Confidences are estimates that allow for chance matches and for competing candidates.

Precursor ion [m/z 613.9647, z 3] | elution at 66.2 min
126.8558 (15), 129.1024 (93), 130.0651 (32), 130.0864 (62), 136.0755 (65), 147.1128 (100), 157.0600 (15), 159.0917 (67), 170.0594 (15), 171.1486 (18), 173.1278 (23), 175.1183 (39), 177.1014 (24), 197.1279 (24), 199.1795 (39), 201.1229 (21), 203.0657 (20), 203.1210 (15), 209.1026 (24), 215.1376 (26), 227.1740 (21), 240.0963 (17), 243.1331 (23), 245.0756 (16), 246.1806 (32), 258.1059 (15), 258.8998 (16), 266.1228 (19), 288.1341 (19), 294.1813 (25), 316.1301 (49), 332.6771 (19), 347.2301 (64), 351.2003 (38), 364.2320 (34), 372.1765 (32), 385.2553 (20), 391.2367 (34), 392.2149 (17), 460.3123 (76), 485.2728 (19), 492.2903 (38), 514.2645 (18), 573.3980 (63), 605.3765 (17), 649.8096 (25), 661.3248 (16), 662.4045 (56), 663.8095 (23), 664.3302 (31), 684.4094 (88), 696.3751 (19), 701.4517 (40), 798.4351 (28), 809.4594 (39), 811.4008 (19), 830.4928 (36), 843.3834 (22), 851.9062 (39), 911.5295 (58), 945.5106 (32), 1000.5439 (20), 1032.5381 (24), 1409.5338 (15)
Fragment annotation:
ion	m/z
y1	147.1128
y2	294.1813
y3	351.2003
y4	514.2645
y7	843.3834
y14(2+)	851.9062
b2	209.1026
b6(2+)	332.6771
b11(2+)	663.8095
y1-18	129.1024
y1-17	130.0864
imm(Y)	136.0755
imm(W)	159.0917
Leading candidate: HADRIAFWDDVYGFK 99%
Modified residues: none
Molecular formula: C87H118N22O23
Theoretical neutral mass: 1838.8740 Da
Mass error: -0.9 ppm
Residues the ladder does not order: D3-A6, F7-W8, D9-V11
Probable co-eluting peptide: LLHQLGFSDEQILTVK (3+, m/z 614.34): b2 227.1740, y2 246.1806, b3 364.2320, y4 460.3123, b4 492.2903, y5 573.3980, b5 605.3765, y6 701.4517, b7 809.4594, y7 830.4928

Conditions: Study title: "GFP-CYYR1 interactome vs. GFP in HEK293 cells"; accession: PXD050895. Biological source: Homo sapiens. The sample: strain: HEK293; material: cell lysate; extract: GFP-Trap affinity pull-down. Enzymatic digestion was performed using trypsin. Spectra from Q Exactive HF-X, fragmentation method HCD.